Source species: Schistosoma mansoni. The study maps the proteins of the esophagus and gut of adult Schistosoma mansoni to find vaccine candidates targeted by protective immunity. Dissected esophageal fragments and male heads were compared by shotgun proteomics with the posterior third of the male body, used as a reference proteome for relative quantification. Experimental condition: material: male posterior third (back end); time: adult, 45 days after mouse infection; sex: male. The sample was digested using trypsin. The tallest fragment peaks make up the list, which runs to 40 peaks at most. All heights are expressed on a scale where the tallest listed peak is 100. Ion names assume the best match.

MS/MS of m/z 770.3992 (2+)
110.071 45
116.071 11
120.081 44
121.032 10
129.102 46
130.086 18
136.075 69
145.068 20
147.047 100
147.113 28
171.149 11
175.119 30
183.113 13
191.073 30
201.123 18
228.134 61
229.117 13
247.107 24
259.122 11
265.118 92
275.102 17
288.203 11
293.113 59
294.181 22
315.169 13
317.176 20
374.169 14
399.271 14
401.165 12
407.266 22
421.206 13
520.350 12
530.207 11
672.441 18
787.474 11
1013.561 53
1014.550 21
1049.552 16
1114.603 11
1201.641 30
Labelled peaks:
120.081	imm(F)
129.102	y1-H2O
130.086	y1-NH3
136.075	imm(Y)
147.113	y1
265.118	a2
275.102	b2-H2O
293.113	b2
294.181	y2
374.169	b3-H2O
401.165	int VEDG
407.266	y3
520.350	y4
787.474	y7-H2O
1049.552	y9
Candidates: {"EYVVEDGDIILFK": 0.99}
Elemental formula: C72H110N14O23; Calculated mass: 1538.7868 Da; Precursor mass error: -1.9 ppm; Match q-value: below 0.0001; Taxon: Schistosoma mansoni; Order taken from the database: E1-Y2, E5-I9